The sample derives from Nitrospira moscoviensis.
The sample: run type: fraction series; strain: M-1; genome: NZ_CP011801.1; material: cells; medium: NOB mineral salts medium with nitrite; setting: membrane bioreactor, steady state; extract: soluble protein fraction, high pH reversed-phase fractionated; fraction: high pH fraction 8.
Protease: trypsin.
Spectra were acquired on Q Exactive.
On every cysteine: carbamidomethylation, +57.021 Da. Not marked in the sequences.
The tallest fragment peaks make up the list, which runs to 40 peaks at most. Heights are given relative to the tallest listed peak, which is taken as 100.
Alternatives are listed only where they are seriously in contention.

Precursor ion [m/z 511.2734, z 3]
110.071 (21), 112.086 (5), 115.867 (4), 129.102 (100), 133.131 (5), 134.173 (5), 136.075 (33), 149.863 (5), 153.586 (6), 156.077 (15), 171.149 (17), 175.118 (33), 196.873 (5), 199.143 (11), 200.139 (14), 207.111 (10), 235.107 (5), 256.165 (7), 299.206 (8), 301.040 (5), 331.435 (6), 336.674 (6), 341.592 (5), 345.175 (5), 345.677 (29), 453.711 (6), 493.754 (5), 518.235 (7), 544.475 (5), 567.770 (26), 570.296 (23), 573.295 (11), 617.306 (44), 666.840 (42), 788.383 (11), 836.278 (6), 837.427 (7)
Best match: AKVVVETDERTER
Chance of being right: 0.99
Elemental formula: C63H110N20O24
Monoisotopic mass: 1530.8002 Da
Error: -1.2 ppm
Share of listed intensity explained: 39%
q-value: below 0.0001
Fragment assignments: 175.118: y1; 345.677: y5^2; 453.711: y7^2; 518.235: y8^2; 567.770: y9^2; 617.306: y10^2; 666.840: y11^2; 200.139: b2; 299.206: b3; 336.674: y5-H2O^2; 112.086: imm R-NH3